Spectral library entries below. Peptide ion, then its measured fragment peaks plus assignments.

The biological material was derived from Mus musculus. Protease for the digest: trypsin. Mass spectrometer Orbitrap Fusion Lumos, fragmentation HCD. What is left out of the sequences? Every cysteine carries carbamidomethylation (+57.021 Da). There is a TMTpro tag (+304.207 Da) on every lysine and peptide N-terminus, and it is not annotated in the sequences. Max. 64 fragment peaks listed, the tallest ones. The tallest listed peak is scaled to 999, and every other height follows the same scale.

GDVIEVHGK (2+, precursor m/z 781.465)
1. [175.1188, 129]
2. [178.2597, 766]
3. [197.1282, 61]
4. [210.0254, 91]
5. [215.1397, 66] [int(IE-CO)]
6. [230.1701, 386]
7. [243.1348, 57] [int(IE)]
8. [305.2141, 215] [intact tag]
9. [310.1406, 84]
10. [323.2053, 79]
11. [323.2253, 88]
12. [341.1444, 86]
13. [388.2894, 81]
14. [451.3210, 143] [y(1)+]
15. [457.2125, 131]
16. [477.2639, 519] [b(2)+]
17. [488.2742, 69]
18. [489.2787, 81]
19. [508.3420, 804] [y(2)+]
20. [514.2366, 57]
21. [548.3369, 77] [a(3)+]
22. [576.3315, 279] [b(3)+]
23. [611.7799, 101]
24. [638.2786, 59]
25. [645.4004, 795] [y(3)+]
26. [660.3071, 749]
27. [661.4241, 73] [a(4)+]
28. [682.3363, 185]
29. [689.4155, 329] [b(4)+]
30. [719.2552, 576]
31. [744.4686, 361] [y(4)+]
32. [749.3964, 81]
33. [763.4062, 60]
34. [772.4597, 135] [parent-H2O++]
35. [790.4633, 114] [a(5)+]
36. [811.3812, 157]
37. [818.4581, 999] [b(5)+]
38. [869.4645, 57]
39. [873.5112, 253] [y(5)+]
40. [882.4166, 180]
41. [897.4574, 68]
42. [898.4681, 71]
43. [917.5264, 747] [b(6)+]
44. [986.5942, 153] [y(6)+]
45. [993.4415, 83]
46. [1010.4770, 222]
47. [1026.5970, 91] [a(7)+]
48. [1054.5864, 284] [b(7)+]
49. [1085.6649, 242] [y(7)+]
50. [1111.6124, 106] [b(8)+]
51. [1125.4940, 307]
52. [1129.6128, 118]
53. [1222.5536, 443]
54. [1249.6860, 102]
55. [1257.7089, 104]
56. [1332.7640, 192]
57. [1340.6593, 66]
58. [1359.4584, 62]
59. [1374.7812, 63]
60. [1386.7719, 71]
61. [1387.7815, 156]
62. [1401.7854, 157]
63. [1404.7947, 634]
64. [1405.7991, 969]
ID confidence: secure

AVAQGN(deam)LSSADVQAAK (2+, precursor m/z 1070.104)
1. [102.5787, 74]
2. [104.1690, 71]
3. [148.1244, 98]
4. [152.4168, 88]
5. [178.2563, 999]
6. [178.2662, 553]
7. [190.4011, 99]
8. [209.7541, 111]
9. [217.4782, 114]
10. [224.2196, 112]
11. [230.1698, 336]
12. [245.5136, 110]
13. [253.0233, 103]
14. [272.0007, 110]
15. [305.2147, 269] [intact tag]
16. [311.3077, 114]
17. [348.2567, 148] [a(1)+]
18. [376.2524, 591] [b(1)+]
19. [451.3213, 619] [y(1)+]
20. [475.3211, 680] [b(2)+]
21. [522.3589, 397] [y(2)+]
22. [546.3571, 362] [b(3)+]
23. [593.3954, 314] [y(3)+]
24. [657.5732, 162]
25. [674.4178, 421] [b(4)+]
26. [721.4563, 179] [y(4)+]
27. [731.4453, 212] [b(5)+]
28. [820.5202, 245] [y(5)+]
29. [846.4662, 501] [b(6)+]
30. [1180.6545, 149] [y(9)+]
31. [1299.0773, 143]
32. [1319.6743, 318] [b(11)+]
33. [1429.9791, 175]
34. [1465.7686, 157]
35. [1664.8812, 164] [y(14)+]
ID confidence: secure

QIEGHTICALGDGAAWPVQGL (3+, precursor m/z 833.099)
1. [101.0707, 138] [imm Q]
2. [120.0808, 84]
3. [158.9640, 521]
4. [159.0917, 436] [imm W]
5. [169.1333, 273] [int(PV-CO)]
6. [178.2526, 66]
7. [178.2604, 999]
8. [197.1281, 261] [int(PV)]
9. [230.1698, 82]
10. [239.0951, 138]
11. [299.0613, 244]
12. [299.1711, 375] [y(3)-H2O+]
13. [300.1553, 125] [y(3)-NH3+]
14. [305.2140, 66] [intact tag]
15. [317.1824, 207] [y(3)+]
16. [325.1872, 313] [int(PVQ)]
17. [345.1578, 74] [int(ICA)]
18. [355.0698, 395]
19. [359.0265, 104]
20. [383.2083, 71] [int(WPV)]
21. [406.2625, 72]
22. [415.0349, 83]
23. [421.2464, 65]
24. [435.2441, 189] [b(5)++]
25. [451.3209, 131]
26. [462.7669, 70]
27. [471.7696, 91]
28. [476.7622, 261] [b(6)-H2O++]
29. [485.7676, 450] [b(6)++]
30. [513.3019, 453] [y(5)+]
31. [520.2968, 125]
32. [533.3060, 239] [b(7)-H2O++]
33. [542.3097, 113] [b(7)++]
34. [546.3597, 72] [b(2)+]
35. [576.8207, 124]
36. [608.3275, 98]
37. [612.3368, 242]
38. [613.3181, 95] [b(8)-H2O++]
39. [622.3262, 436] [b(8)++]
40. [648.8387, 96] [b(9)-H2O++]
41. [657.3446, 70]
42. [657.8426, 837] [b(9)++]
43. [675.3999, 163] [b(3)+]
44. [684.6078, 80]
45. [699.3852, 82] [y(6)+]
46. [700.3853, 121]
47. [714.3859, 353] [b(10)++]
48. [732.4254, 70] [b(4)+]
49. [742.8974, 82] [b(11)++]
50. [791.4007, 102] [b(12)-H2O++]
51. [800.4098, 445] [b(12)++]
52. [811.7311, 106]
53. [819.9175, 80] [b(13)-H2O++]
54. [828.9221, 517] [b(13)++]
55. [850.4437, 150]
56. [855.4368, 82] [b(14)-H2O++]
57. [864.4391, 461] [b(14)++]
58. [869.4819, 157] [b(5)+]
59. [899.9608, 236] [b(15)++]
60. [970.5303, 160] [b(6)+]
61. [971.0026, 68]
62. [1065.6005, 66] [b(7)-H2O+]
63. [1083.6095, 174] [b(7)+]
64. [1945.2256, 65]
ID confidence: secure

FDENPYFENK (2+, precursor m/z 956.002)
1. [102.1927, 60]
2. [110.0711, 130]
3. [115.6136, 58]
4. [120.5364, 56]
5. [158.9638, 108]
6. [175.1190, 83]
7. [178.2572, 999]
8. [178.2671, 377]
9. [202.2701, 79]
10. [210.0258, 86]
11. [219.0178, 82]
12. [230.1706, 302]
13. [237.7120, 91]
14. [305.2150, 209] [intact tag]
15. [352.5163, 88]
16. [388.2888, 216]
17. [429.1593, 109]
18. [451.3209, 318] [y(1)+]
19. [452.2836, 170] [b(1)+]
20. [522.8427, 93]
21. [560.2977, 95]
22. [565.3636, 198] [y(2)+]
23. [567.3104, 362] [b(2)+]
24. [668.3602, 113] [a(3)+]
25. [694.4058, 193] [y(3)+]
26. [696.3531, 256] [b(3)+]
27. [782.4008, 97] [a(4)+]
28. [809.9302, 96]
29. [810.3958, 414] [b(4)+]
30. [841.4750, 247] [y(4)+]
31. [891.4786, 90]
32. [907.4485, 96] [b(5)+]
33. [934.5605, 113]
34. [939.5010, 123]
35. [1101.5864, 395] [y(6)+]
36. [1110.1573, 127]
37. [1189.5847, 129]
ID confidence: probable